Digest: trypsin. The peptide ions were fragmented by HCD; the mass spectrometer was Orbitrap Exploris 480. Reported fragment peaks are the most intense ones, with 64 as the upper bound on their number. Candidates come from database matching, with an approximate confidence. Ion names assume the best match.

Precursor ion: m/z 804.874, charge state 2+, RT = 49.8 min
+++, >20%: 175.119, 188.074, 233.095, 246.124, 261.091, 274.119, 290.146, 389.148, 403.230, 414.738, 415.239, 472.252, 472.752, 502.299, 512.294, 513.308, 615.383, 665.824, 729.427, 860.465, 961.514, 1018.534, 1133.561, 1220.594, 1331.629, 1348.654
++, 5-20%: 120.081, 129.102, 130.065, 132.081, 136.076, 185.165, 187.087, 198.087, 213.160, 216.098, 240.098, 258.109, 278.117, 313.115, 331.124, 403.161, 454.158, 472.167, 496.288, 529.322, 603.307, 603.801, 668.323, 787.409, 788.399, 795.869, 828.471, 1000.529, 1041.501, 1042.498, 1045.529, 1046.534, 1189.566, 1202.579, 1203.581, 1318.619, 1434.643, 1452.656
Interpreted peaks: 290.146 = y2 +RD, 403.230 = y3 +L, 502.299 = y4 +V, 615.383 = y5 +L, 729.427 = y6 +N, 860.465 = y7 +M, 961.514 = y8 +T, 1018.534 = y9 +G, 1133.561 = y10 +D, 1220.594 = y11 +S, 1348.654 = y12 +Q, 261.091 = b2 +ME, 389.148 = b3 +Q, 472.252 = y8-H2O 2+, 472.752 = y8-NH3 2+, 1000.529 = y9-H2O, 1202.579 = y11-H2O, 1331.629 = y12-NH3, 665.824 = y12-H2O 2+, 233.095 = a2, 795.869 = precursor-H2O 2+, 185.165 = int LV-CO, 198.087 = int QS-H2O, 213.160 = int LV, 216.098 = int QS, 240.098 = int EQ-H2O, 258.109 = int EQ, 313.115 = int QSD-H2O, 331.124 = int QSD, 1203.581 = y11-H2O iso1
Potential peptides: {"MEQSDGTMNLVLRD": 0.99}
Mods: none; Intensity explained: 60%; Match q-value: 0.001; Peptide ends: one end was not made by the enzyme